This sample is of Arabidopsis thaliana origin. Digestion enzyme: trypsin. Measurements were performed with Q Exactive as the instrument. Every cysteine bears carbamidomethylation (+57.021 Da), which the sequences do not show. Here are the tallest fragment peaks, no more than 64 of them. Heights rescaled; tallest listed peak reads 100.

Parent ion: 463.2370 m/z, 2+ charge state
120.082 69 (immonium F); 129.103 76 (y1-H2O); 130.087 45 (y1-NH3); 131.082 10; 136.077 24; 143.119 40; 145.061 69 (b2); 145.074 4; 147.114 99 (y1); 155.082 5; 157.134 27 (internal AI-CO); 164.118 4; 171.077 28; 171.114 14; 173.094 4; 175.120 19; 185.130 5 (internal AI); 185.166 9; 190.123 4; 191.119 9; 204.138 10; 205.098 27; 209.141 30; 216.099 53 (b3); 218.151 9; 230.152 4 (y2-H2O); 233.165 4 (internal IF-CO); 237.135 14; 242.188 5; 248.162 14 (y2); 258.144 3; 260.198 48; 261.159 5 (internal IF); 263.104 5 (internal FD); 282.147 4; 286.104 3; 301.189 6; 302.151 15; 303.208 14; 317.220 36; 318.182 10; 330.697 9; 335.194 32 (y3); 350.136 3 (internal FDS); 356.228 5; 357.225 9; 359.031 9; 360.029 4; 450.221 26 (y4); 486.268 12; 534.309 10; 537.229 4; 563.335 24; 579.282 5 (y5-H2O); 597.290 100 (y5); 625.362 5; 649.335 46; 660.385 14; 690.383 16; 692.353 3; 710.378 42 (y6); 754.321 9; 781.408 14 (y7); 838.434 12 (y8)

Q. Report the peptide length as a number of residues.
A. Residues: 9.

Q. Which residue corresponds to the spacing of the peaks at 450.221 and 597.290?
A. For a gap of 147.069, the match is phenylalanine (F), with residue mass 147.068.

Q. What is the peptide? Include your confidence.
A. SGAIFDSTK
Chance of being right: 99%